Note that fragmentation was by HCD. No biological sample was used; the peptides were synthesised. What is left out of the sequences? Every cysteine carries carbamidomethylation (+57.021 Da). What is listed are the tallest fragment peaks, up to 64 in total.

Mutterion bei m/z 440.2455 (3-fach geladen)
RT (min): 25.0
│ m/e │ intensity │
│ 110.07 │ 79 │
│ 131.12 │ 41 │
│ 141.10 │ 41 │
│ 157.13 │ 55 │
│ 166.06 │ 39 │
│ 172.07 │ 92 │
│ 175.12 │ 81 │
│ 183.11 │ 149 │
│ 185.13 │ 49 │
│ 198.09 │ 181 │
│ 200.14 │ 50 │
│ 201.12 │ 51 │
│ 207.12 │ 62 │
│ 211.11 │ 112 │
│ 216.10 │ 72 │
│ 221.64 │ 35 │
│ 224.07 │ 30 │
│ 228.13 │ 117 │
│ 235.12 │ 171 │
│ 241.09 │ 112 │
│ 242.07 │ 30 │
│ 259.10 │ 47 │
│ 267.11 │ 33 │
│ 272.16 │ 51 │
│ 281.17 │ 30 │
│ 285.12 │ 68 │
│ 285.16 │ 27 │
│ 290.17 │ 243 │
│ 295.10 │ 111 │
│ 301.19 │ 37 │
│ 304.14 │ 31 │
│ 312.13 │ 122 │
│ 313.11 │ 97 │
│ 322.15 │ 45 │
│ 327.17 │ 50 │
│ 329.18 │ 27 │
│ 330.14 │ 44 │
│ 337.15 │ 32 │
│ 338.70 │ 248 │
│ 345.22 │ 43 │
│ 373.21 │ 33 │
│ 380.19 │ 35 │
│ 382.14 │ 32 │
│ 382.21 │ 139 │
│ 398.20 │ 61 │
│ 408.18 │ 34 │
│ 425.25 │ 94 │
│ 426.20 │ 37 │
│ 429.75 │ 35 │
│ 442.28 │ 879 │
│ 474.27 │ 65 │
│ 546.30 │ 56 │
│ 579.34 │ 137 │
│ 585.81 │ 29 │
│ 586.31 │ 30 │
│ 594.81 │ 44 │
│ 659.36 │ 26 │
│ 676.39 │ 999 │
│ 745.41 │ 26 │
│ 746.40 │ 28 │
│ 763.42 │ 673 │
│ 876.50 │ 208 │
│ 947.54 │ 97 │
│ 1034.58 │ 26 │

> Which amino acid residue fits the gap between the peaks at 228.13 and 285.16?
The spacing comes out at 57.03. That corresponds to glycine (G), residue mass 57.02.

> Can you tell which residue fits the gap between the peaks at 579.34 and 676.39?
Difference 97.05, in line with proline (P) (residue mass 97.05).

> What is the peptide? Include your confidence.
INGSALSPHPGLR (confident)

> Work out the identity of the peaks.
  110.07 immonium H
  157.13 int AL-CO
  172.07 int NG
  175.12 y1+
  183.11 int LS-H2O
  185.13 int AL
  198.09 int GSA-H2O
  200.14 a2+
  201.12 int LS
  207.12 int PH-CO
  211.11 b2-NH3+
  216.10 int GSA
  221.64 y4++
  228.13 b2+
  235.12 int PH
  241.09 int NGS-H2O
  259.10 int NGS
  272.16 int SAL
  285.16 b3+
  290.17 y5++
  304.14 int SPH-H2O
  322.15 int SPH
  329.18 int GSAL
  330.14 int NGSA
  338.70 y6++
  345.22 y3+
  373.21 y7-H2O++
  382.21 y7++
  425.25 y4-NH3+
  426.20 b5-NH3+
  429.75 y8-H2O++
  442.28 y4+
  474.27 y9++
  546.30 y11++
  579.34 y5+
  594.81 y12-NH3++
  659.36 y6-NH3+
  676.39 y6+
  745.41 y7-H2O+
  746.40 y7-NH3+
  763.42 y7+
  876.50 y8+
  947.54 y9+
  1034.58 y10+

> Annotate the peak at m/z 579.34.
At m/z 579.34: y5+, corresponding to the last 5 residues (HPGLR), charge 1+.